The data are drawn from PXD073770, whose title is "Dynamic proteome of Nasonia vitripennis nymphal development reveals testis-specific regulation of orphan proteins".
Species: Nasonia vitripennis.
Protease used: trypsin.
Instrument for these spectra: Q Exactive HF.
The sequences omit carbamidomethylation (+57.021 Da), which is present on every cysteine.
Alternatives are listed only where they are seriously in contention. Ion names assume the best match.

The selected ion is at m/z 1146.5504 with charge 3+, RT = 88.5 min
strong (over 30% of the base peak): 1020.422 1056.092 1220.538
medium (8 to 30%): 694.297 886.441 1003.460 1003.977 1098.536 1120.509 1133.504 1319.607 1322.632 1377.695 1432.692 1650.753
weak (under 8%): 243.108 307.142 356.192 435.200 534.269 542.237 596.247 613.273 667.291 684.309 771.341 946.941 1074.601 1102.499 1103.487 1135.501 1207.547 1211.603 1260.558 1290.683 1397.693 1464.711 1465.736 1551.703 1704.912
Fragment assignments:
307.14	y2
435.20	y3
534.27	y4
694.30	y5
1020.42	y8
1133.50	y9
1220.54	y10
1319.61	y11
1432.69	y12
542.24	b5
613.27	b6
684.31	b7
771.34	b8
1120.51	b11
1207.55	b12
1551.70	b15
1650.75	b16
596.25	b6-NH3
667.29	b7-NH3
1102.50	b11-H2O
1103.49	b11-NH3
1260.56	b13-H2O
243.11	int(QN)
356.19	int(QNI)
ID: NGPCIAASSYVSACLVQNILVSLPNDCVQCK 0.99
Modified residues: only the fixed ones; Calculated mass: 3436.6248 Da; Error: +1.3 ppm; Protein match: Apolipophorins (100120378, A0A7M7G5E8); Precursor neutral mass: 3436.629 Da; Order not fixed by the main ion series: N1-I5, S9-V11, A13-L15, Q17-I19, P24-D26, C30-K31